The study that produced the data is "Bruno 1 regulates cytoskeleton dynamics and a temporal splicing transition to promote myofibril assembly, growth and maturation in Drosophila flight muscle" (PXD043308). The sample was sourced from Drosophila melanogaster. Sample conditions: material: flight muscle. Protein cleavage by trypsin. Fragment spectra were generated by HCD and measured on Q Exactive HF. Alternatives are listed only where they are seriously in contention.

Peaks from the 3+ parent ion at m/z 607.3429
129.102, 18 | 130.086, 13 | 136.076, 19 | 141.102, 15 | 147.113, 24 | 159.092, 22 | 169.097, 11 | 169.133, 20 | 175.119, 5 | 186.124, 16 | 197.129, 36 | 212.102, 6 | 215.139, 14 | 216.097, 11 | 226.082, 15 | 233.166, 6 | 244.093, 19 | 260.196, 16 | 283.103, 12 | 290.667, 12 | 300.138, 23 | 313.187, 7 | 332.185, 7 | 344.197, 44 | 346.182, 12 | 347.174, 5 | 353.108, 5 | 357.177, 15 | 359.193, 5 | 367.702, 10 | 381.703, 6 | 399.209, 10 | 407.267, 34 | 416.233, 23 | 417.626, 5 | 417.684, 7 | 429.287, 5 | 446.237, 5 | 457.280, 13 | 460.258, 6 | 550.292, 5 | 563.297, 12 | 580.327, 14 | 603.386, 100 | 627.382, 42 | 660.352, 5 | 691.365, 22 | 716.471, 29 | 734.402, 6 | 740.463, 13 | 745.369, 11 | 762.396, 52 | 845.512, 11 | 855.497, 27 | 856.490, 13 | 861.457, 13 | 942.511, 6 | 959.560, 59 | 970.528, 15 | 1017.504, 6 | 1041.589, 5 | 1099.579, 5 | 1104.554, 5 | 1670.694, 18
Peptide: MK(+57.02)VFQAVNELPVFLK
How sure: weak, 60%
Competing matches: (+57.02)-MKVFQAVNELPVFLK (very weak, 15%); anything else (very weak, 25%)
Labelled peaks, taking the likeliest candidate:
| m/z | ion |
|---|---|
| 147.11 | y_1+ |
| 260.20 | y_2+ |
| 407.27 | y_3+ |
| 603.39 | y_5+ |
| 716.47 | y_6+ |
| 845.51 | y_7+ |
| 959.56 | y_8+ |
| 416.23 | b_3+ |
| 563.30 | b_4+ |
| 691.37 | b_5+ |
| 346.18 | b_5++ |
| 762.40 | b_6+ |
| 381.70 | b_6++ |
| 861.46 | b_7+ |
| 1104.55 | b_9+ |
| 129.10 | y_1-H2O+ |
| 130.09 | y_1-NH3+ |
| 1041.59 | y_9-NH3+ |
| 300.14 | b_2-NH3+ |
| 399.21 | b_3-NH3+ |
| 745.37 | b_6-NH3+ |
| 734.40 | a_6+ |
| 169.13 | internal PV-CO |
| 197.13 | internal PV |
| 216.10 | internal NE-CO |
| 226.08 | internal NE-H2O |
| 244.09 | internal NE |
| 344.20 | internal PVF |
| 347.17 | internal FQA |
| 357.18 | internal NEL |
| 446.24 | internal VFQA |
| 457.28 | internal LPVF |